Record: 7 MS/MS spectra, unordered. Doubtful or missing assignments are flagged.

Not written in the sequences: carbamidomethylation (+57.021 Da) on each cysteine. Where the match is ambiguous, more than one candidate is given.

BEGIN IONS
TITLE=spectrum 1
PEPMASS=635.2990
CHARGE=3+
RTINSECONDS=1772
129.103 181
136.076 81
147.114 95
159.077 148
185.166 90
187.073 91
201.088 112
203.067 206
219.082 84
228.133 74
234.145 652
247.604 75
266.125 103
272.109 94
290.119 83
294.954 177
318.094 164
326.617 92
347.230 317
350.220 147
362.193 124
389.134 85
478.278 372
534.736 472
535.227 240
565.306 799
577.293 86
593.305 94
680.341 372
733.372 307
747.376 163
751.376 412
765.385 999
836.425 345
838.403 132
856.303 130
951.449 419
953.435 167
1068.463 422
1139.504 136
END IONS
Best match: LVHQN[+0.9840]SASDDAEASMISK (confidence 0.60); LVHQ[+0.9840]NSASDDAEASMISK (confidence 0.40)
The peaks do not settle the modification site.
Peak assignments, assuming the first: 147.114 [y1], 234.145 [y2], 347.230 [y3], 565.306 [y5], 765.385 [y7], 836.425 [y8], 951.449 [y9], 350.220 [b3], 478.278 [b4], 593.305 [b5], 680.341 [b6], 751.376 [b7], 838.403 [b8], 953.435 [b9], 1068.463 [b10], 534.736 [b10 2+], 1139.504 [b11], 129.103 [y1-H2O], 747.376 [y7-H2O], 733.372 [b7-H2O], 185.166 [a2], 159.077 [internal SA], 187.073 [internal DA], 201.088 [internal AE], 203.067 [internal N[+0.9840]S], 219.082 [internal SM], 266.125 [internal HQ], 272.109 [internal ASM-H2O], 290.119 [internal ASM], 318.094 [internal SDD], 389.134 [internal ASDD]

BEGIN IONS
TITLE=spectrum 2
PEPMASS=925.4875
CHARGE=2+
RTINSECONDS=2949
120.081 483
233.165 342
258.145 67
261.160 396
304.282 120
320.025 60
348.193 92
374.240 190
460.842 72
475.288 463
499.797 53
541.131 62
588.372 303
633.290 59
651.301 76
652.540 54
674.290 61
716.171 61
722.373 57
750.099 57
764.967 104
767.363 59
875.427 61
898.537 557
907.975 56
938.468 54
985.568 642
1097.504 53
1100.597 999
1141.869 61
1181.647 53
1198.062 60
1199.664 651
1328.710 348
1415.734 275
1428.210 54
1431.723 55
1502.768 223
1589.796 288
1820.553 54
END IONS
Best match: FLSSSEVDSPNVLTVQK (confidence 0.99)
Matched intensity: 83%
Peak assignments: 374.240 [y3], 475.288 [y4], 588.372 [y5], 898.537 [y8], 985.568 [y9], 1100.597 [y10], 1199.664 [y11], 1328.710 [y12], 1415.734 [y13], 1502.768 [y14], 1589.796 [y15], 261.160 [b2], 348.193 [b3], 651.301 [b6], 258.145 [y2-NH3], 1181.647 [y11-H2O], 633.290 [b6-H2O], 233.165 [a2], 120.081 [imm(F)]

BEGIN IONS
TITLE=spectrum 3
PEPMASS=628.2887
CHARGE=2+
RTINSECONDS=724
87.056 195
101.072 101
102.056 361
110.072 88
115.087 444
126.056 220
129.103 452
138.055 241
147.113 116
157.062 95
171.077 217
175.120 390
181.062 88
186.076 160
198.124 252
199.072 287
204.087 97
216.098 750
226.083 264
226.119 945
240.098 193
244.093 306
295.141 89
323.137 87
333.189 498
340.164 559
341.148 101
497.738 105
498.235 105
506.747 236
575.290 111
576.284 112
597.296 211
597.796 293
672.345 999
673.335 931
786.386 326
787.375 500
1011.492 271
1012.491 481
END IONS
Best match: NEPQN[+0.9840]PGANSAR (confidence 0.50); NEPQNPGAN[+0.9840]SAR (confidence 0.30); NEPQ[+0.9840]NPGANSAR (confidence 0.15)
The peaks do not settle the modification site.
Peak assignments, assuming the first: 175.120 [y1], 333.189 [y3], 575.290 [y6], 672.345 [y7], 787.375 [y8], 1012.491 [y10], 506.747 [y10 2+], 244.093 [b2], 341.148 [b3], 497.738 [y10-H2O 2+], 498.235 [y10-NH3 2+], 226.083 [b2-H2O], 323.137 [b3-H2O], 87.056 [a1], 216.098 [a2], 198.124 [internal PQ-CO], 226.119 [internal PQ], 340.164 [internal PGAN], 101.072 [imm(Q)], 102.056 [imm(E)]

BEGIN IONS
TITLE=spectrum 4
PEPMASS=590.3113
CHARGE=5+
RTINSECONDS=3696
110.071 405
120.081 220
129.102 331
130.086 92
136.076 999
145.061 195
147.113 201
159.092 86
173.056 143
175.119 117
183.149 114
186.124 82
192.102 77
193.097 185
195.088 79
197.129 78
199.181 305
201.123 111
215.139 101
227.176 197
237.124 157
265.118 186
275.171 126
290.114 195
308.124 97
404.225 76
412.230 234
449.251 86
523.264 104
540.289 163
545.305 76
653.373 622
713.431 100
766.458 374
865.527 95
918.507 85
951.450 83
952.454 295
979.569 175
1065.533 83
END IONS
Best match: N[+0.9840]GYTPLHQAAQQGHTHIINVLLQHGAK (confidence 0.85)
Matched intensity: 73%
Peak assignments: 147.113 [y1], 275.171 [y3], 412.230 [y4], 540.289 [y5], 653.373 [y6], 766.458 [y7], 865.527 [y8], 979.569 [y9], 173.056 [b2], 129.102 [y1-H2O], 130.086 [y1-NH3], 201.123 [y2-NH3], 523.264 [y5-NH3], 145.061 [a2], 308.124 [a3], 195.088 [internal GH], 199.181 [internal II-CO], 227.176 [internal II], 237.124 [internal YT-CO], 265.118 [internal YT], 449.251 [internal TPLH], 110.071 [imm(H)], 136.076 [imm(Y)]

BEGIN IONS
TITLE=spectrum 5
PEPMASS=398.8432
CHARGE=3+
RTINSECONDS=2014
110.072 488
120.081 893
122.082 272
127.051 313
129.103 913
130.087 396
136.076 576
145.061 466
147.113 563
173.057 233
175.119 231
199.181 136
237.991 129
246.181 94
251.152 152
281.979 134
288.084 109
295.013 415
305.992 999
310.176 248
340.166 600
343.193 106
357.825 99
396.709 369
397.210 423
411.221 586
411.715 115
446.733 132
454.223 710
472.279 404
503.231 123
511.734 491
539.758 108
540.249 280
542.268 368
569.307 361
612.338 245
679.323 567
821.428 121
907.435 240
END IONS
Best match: DGN[+0.9840]DLHMTYK (confidence 0.99)
Matched intensity: 60%
Peak assignments: 147.113 [y1], 310.176 [y2], 411.221 [y3], 542.268 [y4], 679.323 [y5], 340.166 [y5 2+], 396.709 [y6 2+], 907.435 [y7], 454.223 [y7 2+], 511.734 [y8 2+], 540.249 [y9 2+], 173.057 [b2], 288.084 [b3], 129.103 [y1-H2O], 130.087 [y1-NH3], 503.231 [y8-NH3 2+], 145.061 [a2], 251.152 [internal LH], 110.072 [imm(H)], 136.076 [imm(Y)]

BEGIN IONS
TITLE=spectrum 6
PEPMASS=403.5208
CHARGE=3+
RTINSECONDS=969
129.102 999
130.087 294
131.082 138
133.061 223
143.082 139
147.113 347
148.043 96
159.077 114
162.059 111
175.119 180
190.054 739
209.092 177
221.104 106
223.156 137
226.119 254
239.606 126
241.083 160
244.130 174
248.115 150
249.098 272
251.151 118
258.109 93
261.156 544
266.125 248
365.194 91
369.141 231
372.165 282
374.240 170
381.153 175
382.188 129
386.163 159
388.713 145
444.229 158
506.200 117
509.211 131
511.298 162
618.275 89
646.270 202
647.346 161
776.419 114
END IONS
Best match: [+42.0106]-M[+15.9949]DQHQHLNK (confidence 0.99)
Matched intensity: 61%
Peak assignments: 147.113 [y1], 261.156 [y2], 131.082 [y2 2+], 374.240 [y3], 511.298 [y4], 776.419 [y6], 388.713 [y6 2+], 190.054 [b1], 129.102 [y1-H2O], 130.087 [y1-NH3], 244.130 [y2-NH3], 444.229 [y7-NH3 2+], 241.083 [b2-CH4SO], 369.141 [b3-CH4SO], 506.200 [b4-CH4SO], 162.059 [a1], 382.188 [prec-CH4SO 3+], 365.194 [internal HLN], 381.153 [internal DQH], 509.211 [internal DQHQ]

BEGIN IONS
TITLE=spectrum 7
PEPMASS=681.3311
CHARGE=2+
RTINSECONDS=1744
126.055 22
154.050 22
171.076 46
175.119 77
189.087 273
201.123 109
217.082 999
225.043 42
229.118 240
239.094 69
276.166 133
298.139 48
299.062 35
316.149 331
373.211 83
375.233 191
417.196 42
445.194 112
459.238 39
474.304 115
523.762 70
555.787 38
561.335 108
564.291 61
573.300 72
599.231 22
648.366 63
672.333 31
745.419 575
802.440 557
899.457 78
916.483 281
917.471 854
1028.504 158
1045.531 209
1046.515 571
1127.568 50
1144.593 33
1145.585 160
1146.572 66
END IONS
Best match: SEVEN[+0.9840]GPSSVVTR (confidence 0.99)
Matched intensity: 88%
Peak assignments: 175.119 [y1], 276.166 [y2], 375.233 [y3], 474.304 [y4], 561.335 [y5], 648.366 [y6], 745.419 [y7], 373.211 [y7 2+], 802.440 [y8], 917.471 [y9], 459.238 [y9 2+], 1046.515 [y10], 523.762 [y10 2+], 1145.585 [y11], 573.300 [y11 2+], 217.082 [b2], 316.149 [b3], 445.194 [b4], 899.457 [y9-H2O], 1028.504 [y10-H2O], 1127.568 [y11-H2O], 564.291 [y11-H2O 2+], 298.139 [b3-H2O], 599.231 [b6-H2O], 189.087 [a2], 417.196 [a4], 672.333 [prec-H2O 2+], 201.123 [internal VT], 229.118 [internal EV]

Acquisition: The sample analysed here came from Homo sapiens. The proteins were cleaved with trypsin. MS/MS fragmentation: HCD.